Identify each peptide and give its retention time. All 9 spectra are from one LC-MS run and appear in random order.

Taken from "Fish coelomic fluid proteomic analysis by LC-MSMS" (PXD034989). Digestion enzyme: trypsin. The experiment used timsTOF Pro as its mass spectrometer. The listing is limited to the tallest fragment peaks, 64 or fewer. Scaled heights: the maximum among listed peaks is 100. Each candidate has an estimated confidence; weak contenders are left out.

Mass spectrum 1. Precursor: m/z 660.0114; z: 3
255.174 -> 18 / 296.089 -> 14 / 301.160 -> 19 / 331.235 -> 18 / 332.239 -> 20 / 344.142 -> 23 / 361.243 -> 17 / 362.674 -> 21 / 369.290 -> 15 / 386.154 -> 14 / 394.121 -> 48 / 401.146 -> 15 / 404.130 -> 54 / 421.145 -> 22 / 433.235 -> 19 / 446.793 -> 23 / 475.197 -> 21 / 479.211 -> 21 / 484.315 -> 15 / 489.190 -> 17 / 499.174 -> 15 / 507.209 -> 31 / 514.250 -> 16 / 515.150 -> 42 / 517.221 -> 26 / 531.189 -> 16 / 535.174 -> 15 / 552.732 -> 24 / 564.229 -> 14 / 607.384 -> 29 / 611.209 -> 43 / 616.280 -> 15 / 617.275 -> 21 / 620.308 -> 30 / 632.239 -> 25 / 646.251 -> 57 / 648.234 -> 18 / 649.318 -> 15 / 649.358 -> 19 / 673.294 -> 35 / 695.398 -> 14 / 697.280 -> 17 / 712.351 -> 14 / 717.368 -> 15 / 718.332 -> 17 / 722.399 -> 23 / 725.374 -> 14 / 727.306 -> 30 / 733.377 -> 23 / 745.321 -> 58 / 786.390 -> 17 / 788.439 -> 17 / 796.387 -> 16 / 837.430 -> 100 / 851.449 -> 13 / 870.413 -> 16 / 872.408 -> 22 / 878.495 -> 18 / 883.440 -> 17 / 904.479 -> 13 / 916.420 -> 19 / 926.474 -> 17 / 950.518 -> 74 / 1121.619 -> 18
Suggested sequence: EIC[Carbamidomethyl]QDVLGLLDDYLIAK
Match confidence: high
Fragment ions: y3 = 331.235, y5 = 607.384, y6 = 722.399, y7 = 837.430, y8 = 950.518, y14++ = 788.439, b5 = 646.251, b6 = 745.321, b6-H2O = 727.306, internal LDDY = 507.209
Retention time: 98.7 min

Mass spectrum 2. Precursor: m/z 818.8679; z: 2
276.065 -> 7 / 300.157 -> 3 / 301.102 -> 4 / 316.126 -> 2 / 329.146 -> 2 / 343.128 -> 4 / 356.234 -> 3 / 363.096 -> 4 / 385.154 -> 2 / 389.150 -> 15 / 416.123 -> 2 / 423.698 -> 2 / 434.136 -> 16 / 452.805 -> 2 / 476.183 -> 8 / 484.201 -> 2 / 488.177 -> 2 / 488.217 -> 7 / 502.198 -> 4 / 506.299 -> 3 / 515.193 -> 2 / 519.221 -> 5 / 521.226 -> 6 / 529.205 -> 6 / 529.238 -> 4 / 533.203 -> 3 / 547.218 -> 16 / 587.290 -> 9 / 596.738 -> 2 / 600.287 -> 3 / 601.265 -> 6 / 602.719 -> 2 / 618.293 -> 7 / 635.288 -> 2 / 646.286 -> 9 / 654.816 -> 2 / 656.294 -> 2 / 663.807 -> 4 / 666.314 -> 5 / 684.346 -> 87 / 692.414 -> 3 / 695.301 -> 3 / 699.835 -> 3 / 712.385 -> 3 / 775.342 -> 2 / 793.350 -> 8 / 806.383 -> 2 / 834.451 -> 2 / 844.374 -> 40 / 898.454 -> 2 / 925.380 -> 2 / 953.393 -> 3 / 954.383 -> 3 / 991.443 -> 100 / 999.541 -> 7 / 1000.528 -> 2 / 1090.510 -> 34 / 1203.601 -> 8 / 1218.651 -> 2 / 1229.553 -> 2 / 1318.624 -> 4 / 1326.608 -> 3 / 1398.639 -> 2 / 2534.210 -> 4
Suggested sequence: ASC[Carbamidomethyl]DLVFC[Carbamidomethyl]PPWER
Match confidence: high
Fragment ions: y4 = 587.290, y5 = 684.346, y6 = 844.374, y7 = 991.443, y8 = 1090.510, y9 = 1203.601, y10 = 1318.624, b4 = 434.136, b5 = 547.218, b6 = 646.286, b7 = 793.350, b8 = 953.393, b3-H2O = 301.102, b4-H2O = 416.123, b5-H2O = 529.205, b7-H2O = 775.342, a5 = 519.221, a6 = 618.293, internal C[Carbamidomethyl]D = 276.065, internal WE = 316.126, internal SC[Carbamidomethyl]D = 363.096, internal C[Carbamidomethyl]DL = 389.150, internal SC[Carbamidomethyl]DL = 476.183, internal C[Carbamidomethyl]DLV = 488.217
Retention time: 77.1 min

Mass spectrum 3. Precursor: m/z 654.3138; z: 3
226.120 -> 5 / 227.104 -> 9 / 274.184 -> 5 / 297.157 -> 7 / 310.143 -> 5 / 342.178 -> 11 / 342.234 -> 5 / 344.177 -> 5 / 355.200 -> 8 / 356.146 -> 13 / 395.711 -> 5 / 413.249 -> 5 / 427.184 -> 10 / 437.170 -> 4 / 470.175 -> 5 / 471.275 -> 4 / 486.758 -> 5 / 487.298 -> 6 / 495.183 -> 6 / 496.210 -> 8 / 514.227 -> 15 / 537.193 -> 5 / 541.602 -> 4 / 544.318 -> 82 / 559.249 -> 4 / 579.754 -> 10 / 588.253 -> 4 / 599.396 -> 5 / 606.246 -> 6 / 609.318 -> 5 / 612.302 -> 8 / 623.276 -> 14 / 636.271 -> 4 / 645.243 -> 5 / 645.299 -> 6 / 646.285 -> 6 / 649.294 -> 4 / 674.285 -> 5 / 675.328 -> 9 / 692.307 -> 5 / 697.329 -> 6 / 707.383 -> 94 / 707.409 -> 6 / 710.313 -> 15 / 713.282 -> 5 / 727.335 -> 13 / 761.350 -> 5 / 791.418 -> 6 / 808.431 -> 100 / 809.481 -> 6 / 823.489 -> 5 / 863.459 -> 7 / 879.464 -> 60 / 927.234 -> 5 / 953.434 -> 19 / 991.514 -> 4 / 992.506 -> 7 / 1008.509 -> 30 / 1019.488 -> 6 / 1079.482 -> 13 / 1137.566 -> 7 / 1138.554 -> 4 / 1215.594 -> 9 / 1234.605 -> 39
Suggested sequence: NVQVNGDPEEATYGNVVR
Match confidence: high
Fragment ions: y2 = 274.184, y4 = 487.298, y5 = 544.318, y6 = 707.383, y7 = 808.431, y8 = 879.464, y9 = 1008.509, y10 = 1137.566, y11 = 1234.605, y12++ = 675.328, b3 = 342.178, b6 = 612.302, b7 = 727.335, b9 = 953.434, y7-NH3 = 791.418, y7-H2O++ = 395.711, b7-NH3 = 710.313, internal PE = 227.104, internal PEE = 356.146, internal PEEA = 427.184
Retention time: 47.4 min

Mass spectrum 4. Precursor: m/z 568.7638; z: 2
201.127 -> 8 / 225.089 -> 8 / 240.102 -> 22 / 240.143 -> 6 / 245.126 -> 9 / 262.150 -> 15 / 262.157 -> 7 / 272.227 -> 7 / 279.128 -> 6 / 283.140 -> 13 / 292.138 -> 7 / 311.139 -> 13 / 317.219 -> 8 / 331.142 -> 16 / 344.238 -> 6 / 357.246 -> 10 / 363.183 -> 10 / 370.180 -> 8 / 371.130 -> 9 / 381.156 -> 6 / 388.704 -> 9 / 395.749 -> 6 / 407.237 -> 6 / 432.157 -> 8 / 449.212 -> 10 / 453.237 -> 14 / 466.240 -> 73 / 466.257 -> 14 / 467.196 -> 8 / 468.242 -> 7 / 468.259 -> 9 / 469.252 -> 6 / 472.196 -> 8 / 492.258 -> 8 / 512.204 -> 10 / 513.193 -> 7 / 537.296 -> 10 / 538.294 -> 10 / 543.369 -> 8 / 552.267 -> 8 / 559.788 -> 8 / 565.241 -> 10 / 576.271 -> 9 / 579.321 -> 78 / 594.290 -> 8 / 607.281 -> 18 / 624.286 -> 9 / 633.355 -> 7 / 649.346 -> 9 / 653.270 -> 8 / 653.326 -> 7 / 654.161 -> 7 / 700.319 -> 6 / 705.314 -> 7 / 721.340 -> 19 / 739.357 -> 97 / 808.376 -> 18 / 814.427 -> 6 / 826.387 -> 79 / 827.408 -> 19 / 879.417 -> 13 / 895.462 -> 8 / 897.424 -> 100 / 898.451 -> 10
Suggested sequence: [Gln->pyro-Glu]-QQASC[Carbamidomethyl]LGFSR
Match confidence: high
Fragment ions: y2 = 262.150, y4 = 466.240, y5 = 579.321, y6 = 739.357, y6++ = 370.180, y7 = 826.387, y8 = 897.424, y8++ = 449.212, b2 = 240.102, b3 = 311.139, y2-NH3 = 245.126, y6-H2O = 721.340, y7-H2O = 808.376, y8-H2O = 879.417, b6-H2O = 653.270, a3 = 283.140, internal C[Carbamidomethyl]LG = 331.142
Retention time: 44.5 min

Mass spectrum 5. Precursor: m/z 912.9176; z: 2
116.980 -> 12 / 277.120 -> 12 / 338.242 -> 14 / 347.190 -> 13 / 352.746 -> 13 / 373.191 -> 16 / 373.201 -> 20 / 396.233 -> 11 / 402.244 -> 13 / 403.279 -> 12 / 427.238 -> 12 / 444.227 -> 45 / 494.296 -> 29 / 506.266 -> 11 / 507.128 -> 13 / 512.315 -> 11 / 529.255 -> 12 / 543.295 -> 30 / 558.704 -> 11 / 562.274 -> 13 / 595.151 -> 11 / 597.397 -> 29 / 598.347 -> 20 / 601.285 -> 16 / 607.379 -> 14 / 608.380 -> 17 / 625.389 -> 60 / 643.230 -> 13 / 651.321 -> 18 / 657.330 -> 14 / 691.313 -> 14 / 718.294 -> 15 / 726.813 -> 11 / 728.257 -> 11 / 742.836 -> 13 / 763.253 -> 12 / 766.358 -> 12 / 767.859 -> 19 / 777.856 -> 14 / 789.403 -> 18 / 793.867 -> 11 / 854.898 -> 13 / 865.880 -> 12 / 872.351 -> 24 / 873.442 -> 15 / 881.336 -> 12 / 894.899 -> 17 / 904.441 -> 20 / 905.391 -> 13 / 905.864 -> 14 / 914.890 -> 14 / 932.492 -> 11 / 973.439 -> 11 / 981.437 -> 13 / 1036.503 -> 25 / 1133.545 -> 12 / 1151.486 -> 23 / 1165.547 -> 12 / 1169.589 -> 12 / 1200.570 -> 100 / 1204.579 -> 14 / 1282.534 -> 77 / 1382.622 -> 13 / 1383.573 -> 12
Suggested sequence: C[Carbamidomethyl]IVAVMDC[Carbamidomethyl]SNLC[Carbamidomethyl]QVR
Match confidence: high
Fragment ions: y3 = 402.244, y4 = 562.274, y6 = 789.403, y9 = 1151.486, y10 = 1282.534, y11++ = 691.313, y12++ = 726.813, b3 = 373.191, b4 = 444.227, b5 = 543.295
Retention time: 64.7 min

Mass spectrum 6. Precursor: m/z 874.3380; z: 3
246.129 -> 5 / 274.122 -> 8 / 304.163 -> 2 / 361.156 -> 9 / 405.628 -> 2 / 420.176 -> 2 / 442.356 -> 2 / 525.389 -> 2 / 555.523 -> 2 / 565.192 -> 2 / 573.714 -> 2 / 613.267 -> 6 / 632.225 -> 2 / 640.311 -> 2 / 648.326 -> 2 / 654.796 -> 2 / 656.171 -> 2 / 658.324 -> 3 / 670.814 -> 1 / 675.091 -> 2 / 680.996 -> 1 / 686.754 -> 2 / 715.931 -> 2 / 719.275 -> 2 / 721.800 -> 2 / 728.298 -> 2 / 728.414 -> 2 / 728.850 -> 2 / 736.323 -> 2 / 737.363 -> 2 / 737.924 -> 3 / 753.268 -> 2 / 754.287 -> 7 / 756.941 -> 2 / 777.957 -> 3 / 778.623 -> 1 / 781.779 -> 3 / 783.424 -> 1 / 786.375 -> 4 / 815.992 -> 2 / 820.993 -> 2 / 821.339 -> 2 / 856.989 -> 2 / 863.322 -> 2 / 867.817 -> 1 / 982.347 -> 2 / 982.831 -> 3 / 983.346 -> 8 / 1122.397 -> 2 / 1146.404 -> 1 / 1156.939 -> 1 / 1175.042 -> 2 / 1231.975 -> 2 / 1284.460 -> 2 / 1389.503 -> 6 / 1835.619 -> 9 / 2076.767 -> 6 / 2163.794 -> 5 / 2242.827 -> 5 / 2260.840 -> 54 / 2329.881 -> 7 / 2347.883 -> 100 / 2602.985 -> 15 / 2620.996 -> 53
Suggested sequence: C[Carbamidomethyl]ISPSLQC[Carbamidomethyl]NGDQDC[Carbamidomethyl]EEDGHDER
Match confidence: high
Fragment ions: y2 = 304.163, y5 = 613.267, y6 = 728.298, y9 = 1146.404, y9++ = 573.714, y11 = 1389.503, y15 = 1835.619, y16++ = 982.347, y17 = 2076.767, y18 = 2163.794, y19 = 2260.840, y19+++ = 754.287, y20 = 2347.883, y21+++ = 820.993, b2 = 274.122, b3 = 361.156, b6 = 658.324, b7 = 786.375, y7-H2O++ = 420.176, y9-NH3++ = 565.192, y19-H2O = 2242.827, y20-H2O = 2329.881, b6-H2O = 640.311, a2 = 246.129, precursor = 2620.996
Retention time: 28.8 min

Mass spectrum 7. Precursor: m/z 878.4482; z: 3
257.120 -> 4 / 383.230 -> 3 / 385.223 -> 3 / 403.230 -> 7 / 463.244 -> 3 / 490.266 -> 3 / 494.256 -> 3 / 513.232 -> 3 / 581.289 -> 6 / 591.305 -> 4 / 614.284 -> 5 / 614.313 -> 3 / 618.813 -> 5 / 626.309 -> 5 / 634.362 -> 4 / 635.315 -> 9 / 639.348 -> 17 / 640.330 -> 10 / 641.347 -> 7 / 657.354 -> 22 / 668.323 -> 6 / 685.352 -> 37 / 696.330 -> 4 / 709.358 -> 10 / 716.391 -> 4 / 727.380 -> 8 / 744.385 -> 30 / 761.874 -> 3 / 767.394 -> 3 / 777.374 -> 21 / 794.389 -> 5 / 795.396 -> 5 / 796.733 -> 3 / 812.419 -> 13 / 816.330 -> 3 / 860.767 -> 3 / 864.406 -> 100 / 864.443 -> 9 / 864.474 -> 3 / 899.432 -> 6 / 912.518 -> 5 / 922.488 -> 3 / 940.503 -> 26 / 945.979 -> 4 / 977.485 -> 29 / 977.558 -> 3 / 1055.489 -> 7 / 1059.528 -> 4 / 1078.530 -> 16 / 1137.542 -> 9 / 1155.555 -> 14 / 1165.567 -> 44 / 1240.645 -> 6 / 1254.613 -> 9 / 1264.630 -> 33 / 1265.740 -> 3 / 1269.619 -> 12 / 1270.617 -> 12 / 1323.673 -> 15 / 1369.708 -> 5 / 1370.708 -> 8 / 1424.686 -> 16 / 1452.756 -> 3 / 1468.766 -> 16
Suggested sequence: TLQQSVSPVTDNVVSTISDATSDLR
Match confidence: high
Fragment ions: y3 = 403.230, y4 = 490.266, y5 = 591.305, y7 = 777.374, y8 = 864.406, y9 = 977.485, y10 = 1078.530, y11 = 1165.567, y12 = 1264.630, b6 = 657.354, b7 = 744.385, b9 = 940.503, b12 = 1270.617, b13 = 1369.708, b14 = 1468.766, y3-H2O = 385.223, y22-NH3++ = 1137.542, b6-H2O = 639.348, b6-NH3 = 640.330, b9-H2O = 922.488, a7 = 716.391, internal VSPV = 383.230, internal PVTDNV = 626.309, b13 13C = 1370.708
Retention time: 88.2 min

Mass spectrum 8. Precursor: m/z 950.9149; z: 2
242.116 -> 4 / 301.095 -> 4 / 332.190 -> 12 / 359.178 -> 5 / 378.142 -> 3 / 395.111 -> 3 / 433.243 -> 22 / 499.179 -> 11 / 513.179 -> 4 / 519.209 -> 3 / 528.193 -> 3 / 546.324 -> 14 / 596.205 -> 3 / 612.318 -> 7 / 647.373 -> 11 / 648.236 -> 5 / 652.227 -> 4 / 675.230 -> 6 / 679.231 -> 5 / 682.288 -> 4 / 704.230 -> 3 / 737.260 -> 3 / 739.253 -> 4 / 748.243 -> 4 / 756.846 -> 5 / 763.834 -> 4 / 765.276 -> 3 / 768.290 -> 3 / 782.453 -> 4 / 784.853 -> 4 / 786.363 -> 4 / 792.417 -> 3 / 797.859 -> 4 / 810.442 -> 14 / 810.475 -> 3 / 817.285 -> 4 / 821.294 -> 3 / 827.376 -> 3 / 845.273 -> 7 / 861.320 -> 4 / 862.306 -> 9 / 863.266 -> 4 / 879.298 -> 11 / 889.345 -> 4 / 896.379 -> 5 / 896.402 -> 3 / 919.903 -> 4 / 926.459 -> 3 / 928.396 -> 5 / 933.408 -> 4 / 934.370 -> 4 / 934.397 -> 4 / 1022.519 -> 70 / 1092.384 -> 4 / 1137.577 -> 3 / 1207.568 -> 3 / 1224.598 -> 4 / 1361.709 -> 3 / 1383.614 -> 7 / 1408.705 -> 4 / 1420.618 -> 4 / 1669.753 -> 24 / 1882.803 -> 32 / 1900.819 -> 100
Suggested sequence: AC[Carbamidomethyl]TGQC[Carbamidomethyl]SNPDYTITGQK
Match confidence: high
Fragment ions: y3 = 332.190, y4 = 433.243, y5 = 546.324, y6 = 647.373, y7 = 810.442, y9 = 1022.519, y12 = 1383.614, y14++ = 784.853, y15 = 1669.753, b7 = 765.276, b8 = 879.298, y7-H2O = 792.417, b7-NH3 = 748.243, precursor = 1900.819
Retention time: 26.6 min

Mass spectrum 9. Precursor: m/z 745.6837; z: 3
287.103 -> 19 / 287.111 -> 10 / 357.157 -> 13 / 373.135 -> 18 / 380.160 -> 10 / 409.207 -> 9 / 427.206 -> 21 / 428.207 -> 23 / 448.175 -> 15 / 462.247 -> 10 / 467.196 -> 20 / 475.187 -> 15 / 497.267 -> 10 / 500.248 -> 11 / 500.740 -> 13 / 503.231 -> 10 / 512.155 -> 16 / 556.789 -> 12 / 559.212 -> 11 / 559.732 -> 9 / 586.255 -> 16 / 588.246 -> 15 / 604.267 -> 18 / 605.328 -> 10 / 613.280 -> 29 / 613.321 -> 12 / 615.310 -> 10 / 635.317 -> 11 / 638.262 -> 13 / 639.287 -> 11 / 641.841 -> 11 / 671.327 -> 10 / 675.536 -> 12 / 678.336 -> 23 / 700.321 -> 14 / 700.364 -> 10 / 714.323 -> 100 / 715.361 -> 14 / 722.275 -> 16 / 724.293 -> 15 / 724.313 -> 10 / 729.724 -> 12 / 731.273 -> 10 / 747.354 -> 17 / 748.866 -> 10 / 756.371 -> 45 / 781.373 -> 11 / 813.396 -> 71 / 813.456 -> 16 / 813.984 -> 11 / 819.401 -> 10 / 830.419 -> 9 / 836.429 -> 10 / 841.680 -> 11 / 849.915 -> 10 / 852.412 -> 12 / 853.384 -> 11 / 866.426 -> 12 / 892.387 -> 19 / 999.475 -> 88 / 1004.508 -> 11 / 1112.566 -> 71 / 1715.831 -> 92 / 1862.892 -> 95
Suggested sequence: DAGEFGFDNGIIWVTWHDR
Match confidence: high
Fragment ions: y3 = 427.206, y4 = 613.280, y5 = 714.323, y6 = 813.396, y7 = 999.475, y7++ = 500.248, y8 = 1112.566, y8++ = 556.789, y9++ = 613.321, y10++ = 641.841, y12++ = 756.371, y14 = 1715.831, y15 = 1862.892, b4 = 373.135, b7 = 724.293, y12-H2O++ = 747.354, y14-NH3++ = 849.915, b6-H2O = 559.212
Retention time: 91.1 min